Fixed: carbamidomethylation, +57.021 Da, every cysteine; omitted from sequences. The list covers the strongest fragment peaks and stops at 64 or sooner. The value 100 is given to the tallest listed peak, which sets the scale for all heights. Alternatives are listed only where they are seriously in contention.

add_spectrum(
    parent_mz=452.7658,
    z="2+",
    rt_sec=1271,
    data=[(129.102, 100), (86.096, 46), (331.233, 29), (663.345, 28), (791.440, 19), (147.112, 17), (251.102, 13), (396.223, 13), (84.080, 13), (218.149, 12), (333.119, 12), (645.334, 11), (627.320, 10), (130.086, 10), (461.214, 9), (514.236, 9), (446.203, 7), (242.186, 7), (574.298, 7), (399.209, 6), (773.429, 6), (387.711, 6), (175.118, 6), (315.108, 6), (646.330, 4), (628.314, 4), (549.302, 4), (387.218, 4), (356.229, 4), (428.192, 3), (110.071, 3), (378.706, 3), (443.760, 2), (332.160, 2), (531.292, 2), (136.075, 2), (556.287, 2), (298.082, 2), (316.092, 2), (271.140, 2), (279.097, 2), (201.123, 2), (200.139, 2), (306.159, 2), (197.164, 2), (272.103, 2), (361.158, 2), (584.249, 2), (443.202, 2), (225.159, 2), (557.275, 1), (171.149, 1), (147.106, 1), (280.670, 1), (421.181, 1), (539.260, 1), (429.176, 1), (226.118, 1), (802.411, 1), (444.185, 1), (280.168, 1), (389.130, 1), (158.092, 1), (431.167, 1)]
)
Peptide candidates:
* IKNW(+31.99)LAK [strong, 90%]
Modified residues: dioxidation on W4
Formula: C42H69N11O11
Precursor mass error: -0.8 ppm
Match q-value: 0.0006
Precursor neutral mass: 903.517 Da
Order taken from the database: none
Fragment annotation:
* 84.080 = imm K-NH3
* 86.096 = imm L/I
* 129.102 = y1-H2O
* 130.086 = y1-NH3
* 147.112 = y1
* 200.139 = y2-H2O
* 201.123 = y2-NH3
* 218.149 = y2
* 225.159 = b2-NH3
* 242.186 = b2
* 331.233 = y3
* 332.160 = int. W(+31.99)L
* 333.119 = int. NW(+31.99)
* 356.229 = b3
* 387.711 = y6-NH3²⁺
* 396.223 = y6²⁺
* 443.760 = parent-H2O²⁺
* 446.203 = int. NW(+31.99)L
* 461.214 = int. KNW(+31.99)
* 531.292 = y4-H2O
* 549.302 = y4
* 556.287 = b4-H2O
* 557.275 = b4-NH3
* 574.298 = b4
* 663.345 = y5
* 791.440 = y6

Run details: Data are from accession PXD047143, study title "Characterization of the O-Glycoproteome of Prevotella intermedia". Derived from Prevotella intermedia ATCC 25611 = DSM 20706. The sample: strain: ATCC 25611. The protease used was trypsin. Mass spectrometer: Orbitrap Fusion Lumos.